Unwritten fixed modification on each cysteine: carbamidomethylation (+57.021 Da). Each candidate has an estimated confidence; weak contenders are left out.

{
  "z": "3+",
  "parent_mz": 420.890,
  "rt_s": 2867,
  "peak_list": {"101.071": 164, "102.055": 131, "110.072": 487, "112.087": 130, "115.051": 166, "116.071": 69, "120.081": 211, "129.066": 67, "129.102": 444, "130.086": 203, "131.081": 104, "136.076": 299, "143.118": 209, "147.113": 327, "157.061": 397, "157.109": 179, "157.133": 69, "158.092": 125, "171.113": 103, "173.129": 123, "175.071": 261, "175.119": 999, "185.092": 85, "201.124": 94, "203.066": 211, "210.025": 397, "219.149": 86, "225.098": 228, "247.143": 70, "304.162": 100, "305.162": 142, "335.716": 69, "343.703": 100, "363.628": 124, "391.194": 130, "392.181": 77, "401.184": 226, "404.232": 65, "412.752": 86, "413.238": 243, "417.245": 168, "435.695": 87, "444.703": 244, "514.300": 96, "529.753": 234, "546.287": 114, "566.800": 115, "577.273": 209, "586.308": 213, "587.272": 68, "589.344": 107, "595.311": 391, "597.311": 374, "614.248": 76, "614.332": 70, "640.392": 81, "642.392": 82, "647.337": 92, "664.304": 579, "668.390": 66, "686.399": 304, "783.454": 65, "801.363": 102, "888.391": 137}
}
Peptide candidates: {"AGSRLETEIER": "high, 99%"}
Calculated mass: 1259.6470 Da; Intensity explained: 26%; Cleavages seen: 7 of 10; Protein: Tetratricopeptide repeat protein 7B (Ttc7b, E9Q6P5); Residues: 6-16; Residues whose order the peaks leave open: S3-E6
Interpreted peaks: y1+ 175.119, y10++ 595.311, y10-H2O++ 586.308, y1-H2O+ 157.109, y3+ 417.245, a2+ 101.071, E immonium 102.055, R-NH3 immonium 112.087, y1-NH3+ 158.092, y9++ 566.800, y4+ 546.287, y2+ 304.162, y5+ 647.337, b6+ 614.332, b2+ 129.066

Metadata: The sample comes from Mus musculus. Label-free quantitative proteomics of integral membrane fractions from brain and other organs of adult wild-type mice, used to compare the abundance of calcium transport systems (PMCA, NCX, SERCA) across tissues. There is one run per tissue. Recorded for this sample: genotype: wild type; material: forebrain; extract: integral membrane fraction (carbonate-extracted); time: adult. Protein digestion was performed with trypsin.